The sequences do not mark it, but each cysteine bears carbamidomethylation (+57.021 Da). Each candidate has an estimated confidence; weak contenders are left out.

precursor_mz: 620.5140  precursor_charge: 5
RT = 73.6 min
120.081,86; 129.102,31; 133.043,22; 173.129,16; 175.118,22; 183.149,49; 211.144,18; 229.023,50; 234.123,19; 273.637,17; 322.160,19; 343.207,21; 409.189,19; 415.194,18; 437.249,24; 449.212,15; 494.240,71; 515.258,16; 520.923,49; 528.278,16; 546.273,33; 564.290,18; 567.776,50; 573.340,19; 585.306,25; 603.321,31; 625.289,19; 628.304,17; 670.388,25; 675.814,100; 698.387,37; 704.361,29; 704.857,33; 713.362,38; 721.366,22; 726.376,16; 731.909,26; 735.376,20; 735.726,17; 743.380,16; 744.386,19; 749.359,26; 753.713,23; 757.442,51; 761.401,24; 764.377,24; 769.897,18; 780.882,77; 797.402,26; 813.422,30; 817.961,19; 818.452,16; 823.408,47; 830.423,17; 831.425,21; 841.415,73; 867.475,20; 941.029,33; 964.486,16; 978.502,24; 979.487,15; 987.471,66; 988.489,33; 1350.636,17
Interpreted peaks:
| m/z | ion |
|---|---|
| 175.12 | y1 +R |
| 343.21 | y3 +PA |
| 704.36 | y6 +HSH |
| 987.47 | y9 +PEG |
| 494.24 | y9^2+ |
| 567.78 | y10^2+ +F |
| 625.29 | y11^2+ +D |
| 1350.64 | y12 +T |
| 675.81 | y12^2+ |
| 780.88 | y14^2+ +PI |
| 520.92 | y14^3+ |
| 449.21 | b3 +YRE |
| 546.27 | b4 +P |
| 273.64 | b4^2+ |
| 322.16 | b5^2+ +P |
| 841.42 | b7 +PT |
| 628.30 | b11^2+ |
| 713.36 | b13^2+ +IG |
| 769.90 | b14^2+ +I |
| 743.38 | y7-H2O |
| 823.41 | b7-H2O |
| 704.86 | b13-NH3^2+ |
| 761.40 | b14-NH3^2+ |
| 813.42 | a7 |
| 183.15 | int(IP-CO) |
| 211.14 | int(IP) |
| 415.19 | int(PPGY) |
| 528.28 | int(PPGYI) |
| 585.31 | int(PPGYIG) |
| 120.08 | imm(F) |
Peptide: YREPPPTPPGYIGIPITDFPEGHSHPAR
Confidence: 99%
Precursor error: -2.4 ppm | Protein match: Rap guanine nucleotide exchange factor 2 (RAPGEF2, Q9Y4G8) | Neutral mass: 3097.534 Da | Order taken from the database: Y1-E3, P6-T7, P8-Y11, I12-G13, P15-I16, P20-G22, H23-H25, P26-A27

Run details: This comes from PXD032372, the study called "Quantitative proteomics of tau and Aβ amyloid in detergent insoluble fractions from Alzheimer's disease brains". organism=Homo sapiens. Digested with trypsin. Peptides were fragmented with HCD and the spectra were recorded on Orbitrap Eclipse.